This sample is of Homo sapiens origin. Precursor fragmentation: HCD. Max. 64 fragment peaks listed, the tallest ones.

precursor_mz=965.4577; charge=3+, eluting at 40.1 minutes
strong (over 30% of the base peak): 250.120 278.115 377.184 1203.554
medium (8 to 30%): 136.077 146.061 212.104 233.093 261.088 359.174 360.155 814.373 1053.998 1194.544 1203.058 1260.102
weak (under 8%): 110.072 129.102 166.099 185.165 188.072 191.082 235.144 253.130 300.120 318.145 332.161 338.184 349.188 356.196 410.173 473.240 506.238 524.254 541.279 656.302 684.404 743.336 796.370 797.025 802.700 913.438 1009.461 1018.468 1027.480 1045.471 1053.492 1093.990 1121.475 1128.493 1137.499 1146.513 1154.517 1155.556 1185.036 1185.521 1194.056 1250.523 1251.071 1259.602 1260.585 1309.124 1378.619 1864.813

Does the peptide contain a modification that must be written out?
No, there is none to report.

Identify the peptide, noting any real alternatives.
NYVLPSDAGGSYKEEEKNVASDANHSL
P(correct): 99%

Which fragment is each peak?
356.196: y3
541.279: y5
656.302: y6
743.336: y7
814.373: y8
913.438: y9
1027.480: y10
1155.556: y11
1053.492: y20++
1154.517: y22++
1203.058: y23++
1259.602: y24++
1309.124: y25++
278.115: b2
377.184: b3
338.184: y3-H2O
524.254: y5-NH3
796.370: y8-H2O
1009.461: y10-H2O
1194.056: y23-H2O++
1194.544: y23-NH3++
1251.071: y24-NH3++
261.088: b2-NH3
359.174: b3-H2O
360.155: b3-NH3
473.240: b4-NH3
250.120: a2
349.188: a3
300.120: int PSD
110.072: imm(H)
136.077: imm(Y)
1053.998: y20++ M+1
1203.554: y23++ M+1
1260.102: y24++ M+1

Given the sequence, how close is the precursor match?
Taking 965.4528 as the calculated m/z, the error equals +5.1 ppm.